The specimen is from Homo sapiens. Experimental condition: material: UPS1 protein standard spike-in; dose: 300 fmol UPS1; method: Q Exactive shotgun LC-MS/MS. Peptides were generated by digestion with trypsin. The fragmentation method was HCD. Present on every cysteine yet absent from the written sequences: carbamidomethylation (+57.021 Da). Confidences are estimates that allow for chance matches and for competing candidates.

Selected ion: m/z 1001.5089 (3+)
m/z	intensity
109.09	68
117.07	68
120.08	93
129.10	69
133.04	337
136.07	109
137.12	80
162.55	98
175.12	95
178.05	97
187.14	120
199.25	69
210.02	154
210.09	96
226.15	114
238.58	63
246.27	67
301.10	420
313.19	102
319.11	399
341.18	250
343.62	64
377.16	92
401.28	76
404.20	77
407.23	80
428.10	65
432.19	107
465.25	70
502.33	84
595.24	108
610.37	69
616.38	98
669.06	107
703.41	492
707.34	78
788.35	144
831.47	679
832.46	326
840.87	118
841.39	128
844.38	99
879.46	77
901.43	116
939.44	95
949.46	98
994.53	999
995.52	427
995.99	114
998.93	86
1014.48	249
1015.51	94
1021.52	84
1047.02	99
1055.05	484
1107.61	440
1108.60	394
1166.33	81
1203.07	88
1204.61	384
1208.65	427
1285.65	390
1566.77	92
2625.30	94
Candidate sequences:
1. ASCLYGQLPKFQDGDLTLYQSNTILR via the M+1 peak (confidence 90%)
PTMs: only the fixed ones; Share of listed intensity explained: 55%; Cleavages seen: 13 of 25; From protein: Glutathione S-transferase P (GSTP1, P09211); Residues: 46-71; Species: Homo sapiens
Labelled peaks: Imm-F 120.08, Imm-C(cam) 133.04, Imm-Y 136.07, y1+ 175.12, int(PK) 226.15, b3-H2O+ 301.10, b3+ 319.11, y3+ 401.28, a4+ 404.20, y7-H2O++ 407.23, b4+ 432.19, y4+ 502.33, b5+ 595.24, y5+ 616.38, y6+ 703.41, y7+ 831.47, b17-NH3++ 939.44, y8+ 994.53, b18-NH3++ 995.99, y18++ 1055.05, y9+ 1107.61, y10+ 1208.65, y22++ 1285.65